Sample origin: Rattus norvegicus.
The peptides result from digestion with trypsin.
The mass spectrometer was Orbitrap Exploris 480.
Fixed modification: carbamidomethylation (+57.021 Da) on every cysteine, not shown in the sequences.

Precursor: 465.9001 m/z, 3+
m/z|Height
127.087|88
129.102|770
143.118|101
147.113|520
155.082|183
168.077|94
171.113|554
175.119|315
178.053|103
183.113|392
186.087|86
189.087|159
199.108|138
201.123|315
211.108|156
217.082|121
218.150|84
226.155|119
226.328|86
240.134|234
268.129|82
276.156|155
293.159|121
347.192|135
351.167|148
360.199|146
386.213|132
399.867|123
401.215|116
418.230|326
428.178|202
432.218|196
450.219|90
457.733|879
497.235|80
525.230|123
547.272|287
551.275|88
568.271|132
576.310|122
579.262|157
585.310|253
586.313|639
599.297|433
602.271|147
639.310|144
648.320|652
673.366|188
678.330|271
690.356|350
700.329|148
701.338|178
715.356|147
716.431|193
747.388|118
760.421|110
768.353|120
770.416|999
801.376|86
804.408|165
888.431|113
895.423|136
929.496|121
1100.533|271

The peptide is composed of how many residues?
The peptide has 14 residues.

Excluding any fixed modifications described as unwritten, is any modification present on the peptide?
No, nothing to report.

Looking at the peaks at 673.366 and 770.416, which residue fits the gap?
The gap equals 97.050 and corresponds to proline (P), which has a residue mass of 97.053.

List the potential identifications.
TPPGSGEPPKSGER, secure

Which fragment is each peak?
ion	m/z
a2	171.113
y1	175.119
b2	199.108
y12+++	399.867
internal PGSGE	428.178
y13+++	432.218
b6	497.235
internal PPGSGE	525.230
y5	576.310
y12++	599.297
y13-NH3++	639.310
y6	673.366
y7	770.416
y11	1100.533
Probable co-eluting peptide: QGVTEAAEK, charge 2, m/z 466.74; its peaks: y1 147.113, b2 186.087, y2 276.156, y3 347.192, y4 418.230, y5 547.272, y6 648.320, y7 747.388, y8 804.408